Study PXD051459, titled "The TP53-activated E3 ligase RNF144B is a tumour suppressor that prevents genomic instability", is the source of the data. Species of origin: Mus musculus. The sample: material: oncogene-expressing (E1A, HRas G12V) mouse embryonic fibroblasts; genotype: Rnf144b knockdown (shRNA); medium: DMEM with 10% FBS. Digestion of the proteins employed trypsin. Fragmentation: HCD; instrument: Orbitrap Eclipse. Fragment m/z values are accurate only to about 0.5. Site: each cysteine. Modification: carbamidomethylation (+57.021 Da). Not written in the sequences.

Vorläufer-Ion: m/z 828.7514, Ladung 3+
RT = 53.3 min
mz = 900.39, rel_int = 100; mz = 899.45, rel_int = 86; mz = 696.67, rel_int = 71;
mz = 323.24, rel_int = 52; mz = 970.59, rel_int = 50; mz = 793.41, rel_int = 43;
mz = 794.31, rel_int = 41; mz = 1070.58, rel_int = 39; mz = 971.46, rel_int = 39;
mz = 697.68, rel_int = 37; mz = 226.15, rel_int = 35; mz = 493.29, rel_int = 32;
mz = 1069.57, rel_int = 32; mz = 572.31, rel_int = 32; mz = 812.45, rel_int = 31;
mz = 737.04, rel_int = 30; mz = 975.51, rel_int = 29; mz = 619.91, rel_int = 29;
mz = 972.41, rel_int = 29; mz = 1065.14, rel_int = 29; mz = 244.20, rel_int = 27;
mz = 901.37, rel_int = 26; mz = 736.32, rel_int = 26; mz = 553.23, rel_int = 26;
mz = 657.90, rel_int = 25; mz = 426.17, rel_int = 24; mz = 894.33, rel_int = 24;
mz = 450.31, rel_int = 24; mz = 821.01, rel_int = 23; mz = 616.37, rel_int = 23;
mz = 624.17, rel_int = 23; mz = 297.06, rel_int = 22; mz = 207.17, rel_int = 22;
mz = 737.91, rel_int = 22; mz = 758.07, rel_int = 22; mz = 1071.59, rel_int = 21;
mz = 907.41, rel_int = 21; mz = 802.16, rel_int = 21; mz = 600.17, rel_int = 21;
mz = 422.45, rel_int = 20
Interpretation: QGAAPQAEN[+0.9840]GPAPGPAVAPSVATEAPK
Confidence: 0.85
PTMs: deamidation on N9
Formula: C107H170N30O38
Monoisotopic mass: 2483.2292 Da
Error: +1.3 ppm
Backbone bonds with an ion: 7 of 26
Source protein: Spliceosome associated factor 3, U4/U6 recycling protein (Sart3, Q9JLI8)
Residues: 923-949
Protein's organism: Mus musculus
Measured neutral mass: 2483.232 Da
Residues whose order the peaks leave open: Q1-Q6, A7-A12, P13-A16, P19-V21, A22-A25, P26-K27
Labelled peaks:
- y2 +PK, 244.20
- y6, 616.37
- y9 +PSV, 899.45
- y9^2, 450.31
- y11 +VA, 1069.57
- y15^2, 696.67
- b6, 553.23
- b17^2, 758.07
- b18^2 +A, 793.41
- y2-H2O, 226.15
- y4-H2O, 426.17
- b8-NH3, 736.32
- b10-H2O, 907.41
- b7 or b14^2, 624.17
- y10 or b22^2, 970.59